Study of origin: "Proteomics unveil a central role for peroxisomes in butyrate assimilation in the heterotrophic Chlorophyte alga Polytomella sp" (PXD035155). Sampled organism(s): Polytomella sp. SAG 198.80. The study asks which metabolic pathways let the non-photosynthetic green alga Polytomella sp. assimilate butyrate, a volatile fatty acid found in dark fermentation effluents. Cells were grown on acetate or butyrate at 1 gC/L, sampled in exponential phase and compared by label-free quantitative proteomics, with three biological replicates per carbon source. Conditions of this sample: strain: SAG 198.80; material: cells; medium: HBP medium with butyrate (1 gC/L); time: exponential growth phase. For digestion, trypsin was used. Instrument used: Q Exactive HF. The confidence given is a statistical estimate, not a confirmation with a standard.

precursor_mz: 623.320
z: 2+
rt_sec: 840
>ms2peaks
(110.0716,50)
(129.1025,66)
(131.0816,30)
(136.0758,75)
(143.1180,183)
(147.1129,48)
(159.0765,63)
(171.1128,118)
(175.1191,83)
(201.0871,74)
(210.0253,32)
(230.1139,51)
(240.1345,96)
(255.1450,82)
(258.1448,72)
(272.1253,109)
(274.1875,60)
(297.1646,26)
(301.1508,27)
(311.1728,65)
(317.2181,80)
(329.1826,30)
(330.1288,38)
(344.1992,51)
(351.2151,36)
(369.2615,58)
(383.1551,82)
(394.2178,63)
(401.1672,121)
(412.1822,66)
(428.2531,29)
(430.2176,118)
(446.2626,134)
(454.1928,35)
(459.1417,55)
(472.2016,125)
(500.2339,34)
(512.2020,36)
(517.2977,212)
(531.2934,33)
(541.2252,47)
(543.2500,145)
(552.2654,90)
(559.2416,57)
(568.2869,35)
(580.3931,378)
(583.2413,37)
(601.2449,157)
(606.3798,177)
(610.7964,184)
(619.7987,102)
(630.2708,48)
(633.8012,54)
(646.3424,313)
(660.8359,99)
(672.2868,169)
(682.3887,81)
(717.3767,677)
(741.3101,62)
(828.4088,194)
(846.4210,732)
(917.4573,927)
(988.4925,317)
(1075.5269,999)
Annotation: y11 = 1075.53, y9 = 917.46, y8 = 846.42, y7 = 717.38, y10 = 988.49, y6 = 646.34, y5 = 517.30, y8-H2O = 828.41, a2 = 143.12, y4 = 446.26, AEAE internal = 401.17, b2 = 171.11, AAE internal = 272.13, b3-H2O = 240.13, y3 = 317.22, AE internal = 201.09, b3 = 258.14, y1-H2O = 129.10, b4-H2O = 311.17, SA internal = 159.08, SAA internal = 230.11, y1 = 147.11, EAE internal = 330.13, b4 = 329.18, SA-CO internal = 131.08, y4-H2O = 428.25
Match: AVSAAEAEAEAVK (prob. 0.99)
Elemental formula: C52H88N14O21
Calculated mass: 1244.6248 Da
Explained intensity: 65%
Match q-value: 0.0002
Protein match: Major facilitator superfamily (MFS) profile domain-containing protein (PPAR00522_LOCUS13057, A0A7S0YI33)